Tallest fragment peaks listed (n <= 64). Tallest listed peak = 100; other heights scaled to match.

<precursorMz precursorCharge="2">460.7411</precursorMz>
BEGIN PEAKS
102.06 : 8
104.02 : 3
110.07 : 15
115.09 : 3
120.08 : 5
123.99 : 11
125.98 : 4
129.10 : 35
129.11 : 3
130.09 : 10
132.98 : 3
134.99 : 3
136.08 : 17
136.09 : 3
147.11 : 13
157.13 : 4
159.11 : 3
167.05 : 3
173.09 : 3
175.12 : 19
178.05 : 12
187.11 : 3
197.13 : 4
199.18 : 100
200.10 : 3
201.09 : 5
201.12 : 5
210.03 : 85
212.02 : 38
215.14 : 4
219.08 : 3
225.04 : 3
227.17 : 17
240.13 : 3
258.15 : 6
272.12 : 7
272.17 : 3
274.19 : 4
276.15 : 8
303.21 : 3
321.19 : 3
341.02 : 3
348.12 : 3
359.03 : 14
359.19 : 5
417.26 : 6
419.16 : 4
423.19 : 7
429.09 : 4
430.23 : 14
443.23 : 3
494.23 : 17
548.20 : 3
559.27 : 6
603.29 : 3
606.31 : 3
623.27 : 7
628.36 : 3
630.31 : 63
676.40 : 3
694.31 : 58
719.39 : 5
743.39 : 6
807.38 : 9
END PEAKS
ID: LIAEAM[Oxidation]EK
Chance of being right: 50%
Not ruled out: IIAEAM[Oxidation]EK (50%)
Mass alone cannot separate the I and L versions.
Observed mass: 919.468 Da
Peak annotations, taking the likeliest candidate: 102.06 = immonium E; 129.10 = y1-H2O; 130.09 = y1-NH3; 147.11 = y1; 199.18 = a2; 227.17 = b2; 258.15 = y2-H2O; 272.12 = internal-AEA; 276.15 = y2; 348.12 = internal-EAM[Oxidation]; 359.19 = y3-CH4SO; 419.16 = internal-AEAM[Oxidation]; 423.19 = y3; 430.23 = y4-CH4SO; 494.23 = y4; 559.27 = y5-CH4SO; 623.27 = y5; 630.31 = y6-CH4SO; 694.31 = y6; 743.39 = y7-CH4SO; 807.38 = y7

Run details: The protease used was trypsin. Instrument used: Q Exactive HF.